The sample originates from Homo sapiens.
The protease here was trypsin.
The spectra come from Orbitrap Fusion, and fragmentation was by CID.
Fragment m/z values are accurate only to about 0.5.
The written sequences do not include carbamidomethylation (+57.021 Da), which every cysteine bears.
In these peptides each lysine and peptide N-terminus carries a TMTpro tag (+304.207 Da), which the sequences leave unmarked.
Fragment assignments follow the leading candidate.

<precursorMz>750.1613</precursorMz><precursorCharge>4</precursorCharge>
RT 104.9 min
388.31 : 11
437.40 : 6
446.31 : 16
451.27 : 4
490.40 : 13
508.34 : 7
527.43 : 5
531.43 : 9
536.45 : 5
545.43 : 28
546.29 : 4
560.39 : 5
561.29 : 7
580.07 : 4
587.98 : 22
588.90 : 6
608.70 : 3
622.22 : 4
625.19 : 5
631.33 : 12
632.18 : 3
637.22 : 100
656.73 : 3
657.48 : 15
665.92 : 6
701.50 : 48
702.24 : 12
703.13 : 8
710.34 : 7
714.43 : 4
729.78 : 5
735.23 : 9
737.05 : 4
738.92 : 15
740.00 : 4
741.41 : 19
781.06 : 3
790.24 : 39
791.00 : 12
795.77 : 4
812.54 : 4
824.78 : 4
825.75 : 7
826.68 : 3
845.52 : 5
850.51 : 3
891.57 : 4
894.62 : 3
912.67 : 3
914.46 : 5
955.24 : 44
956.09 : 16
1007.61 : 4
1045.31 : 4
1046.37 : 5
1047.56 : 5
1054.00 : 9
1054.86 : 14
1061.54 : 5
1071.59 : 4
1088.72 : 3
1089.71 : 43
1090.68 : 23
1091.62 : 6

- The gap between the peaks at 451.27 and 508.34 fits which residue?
  Measured gap 57.07 versus residue mass 57.02: a match to glycine (G).

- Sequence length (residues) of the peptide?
  Number of residues: 20.

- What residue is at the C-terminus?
  K, that is, lysine.

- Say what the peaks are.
  446.31 is y6++ | 451.27 is y1+ | 490.40 is y2-H2O+ | 508.34 is y2+ | 531.43 is b6++ | 545.43 is y8++ | 587.98 is b7++ | 631.33 is b8++ | 701.50 is b10-H2O++ | 738.92 is b11++ | 790.24 is y10++ | 891.57 is y6+ | 912.67 is y13++ | 914.46 is b5+ | 955.24 is b12++ | 1054.00 is b14++ | 1061.54 is b6+ | 1071.59 is y8-H2O+ | 1089.71 is y8+ | 1090.68 is y8+ isotope

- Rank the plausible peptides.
  TEDTYFISSAGKPTPGTQGK
Confidence in the match: 99%

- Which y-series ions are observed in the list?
  y1, y2, y6, y8, y10 and y13.